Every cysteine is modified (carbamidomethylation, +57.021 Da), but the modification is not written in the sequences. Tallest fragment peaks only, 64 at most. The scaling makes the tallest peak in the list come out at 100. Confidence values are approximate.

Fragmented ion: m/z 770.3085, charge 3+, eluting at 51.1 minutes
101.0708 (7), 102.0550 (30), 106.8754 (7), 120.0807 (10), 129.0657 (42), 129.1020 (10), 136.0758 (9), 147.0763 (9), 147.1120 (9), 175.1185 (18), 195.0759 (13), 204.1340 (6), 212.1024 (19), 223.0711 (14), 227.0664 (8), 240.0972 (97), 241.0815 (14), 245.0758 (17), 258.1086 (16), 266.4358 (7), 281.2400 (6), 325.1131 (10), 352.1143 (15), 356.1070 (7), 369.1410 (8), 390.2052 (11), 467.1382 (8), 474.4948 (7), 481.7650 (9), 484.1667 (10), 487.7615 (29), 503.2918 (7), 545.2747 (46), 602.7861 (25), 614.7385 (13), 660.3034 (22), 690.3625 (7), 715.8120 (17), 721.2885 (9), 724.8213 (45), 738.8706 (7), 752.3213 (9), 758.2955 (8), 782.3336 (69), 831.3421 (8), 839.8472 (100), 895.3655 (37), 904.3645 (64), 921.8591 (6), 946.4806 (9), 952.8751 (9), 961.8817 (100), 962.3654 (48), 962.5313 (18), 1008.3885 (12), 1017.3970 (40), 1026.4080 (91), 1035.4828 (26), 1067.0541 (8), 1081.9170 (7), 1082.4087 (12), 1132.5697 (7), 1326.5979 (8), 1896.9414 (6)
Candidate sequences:
1. EQEDEDDEDDDREWISQR - 99%
Mods: none
Chemical formula: C91H133N27O44
Theoretical neutral mass: 2307.9000 Da
Precursor error: +1.6 ppm
Intensity explained: 69%
Bond coverage: 13 of 17
Protein: Uncharacterized protein (AXG93_3253s1090, A0A176WQE4)
Position in protein: 108-125
Organism: Marchantia polymorpha
Neutral mass: 2307.904 Da
Peaks accounted for: 175.1185 -> y1 | 390.2052 -> y3 | 503.2918 -> y4 | 487.7615 -> y7²⁺ | 545.2747 -> y8²⁺ | 602.7861 -> y9²⁺ | 660.3034 -> y10²⁺ | 724.8213 -> y11²⁺ | 782.3336 -> y12²⁺ | 839.8472 -> y13²⁺ | 904.3645 -> y14²⁺ | 961.8817 -> y15²⁺ | 1026.4080 -> y16²⁺ | 258.1086 -> b2 | 715.8120 -> y11-H2O²⁺ | 831.3421 -> y13-NH3²⁺ | 895.3655 -> y14-H2O²⁺ | 952.8751 -> y15-H2O²⁺ | 1017.3970 -> y16-H2O²⁺ | 1081.9170 -> y17-NH3²⁺ | 240.0972 -> b2-H2O | 241.0815 -> b2-NH3 | 369.1410 -> b3-H2O | 484.1667 -> b4-H2O | 102.0550 -> a1 | 227.0664 -> int(ED-H2O) | 245.0758 -> int(ED) | 101.0708 -> immonium Q

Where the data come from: The sample comes from Marchantia polymorpha. Recorded for this sample: run type: fraction series; material: thallus with rhizoids; pooled conditions: Tak-1, Tak-2, Mpfer-1, Mpmri-1; extract: strong cation exchange fractionation; fraction: SCX fraction 5. The digest was prepared with trypsin. The mass spectrometer used was Q Exactive Plus, with HCD as the fragmentation method.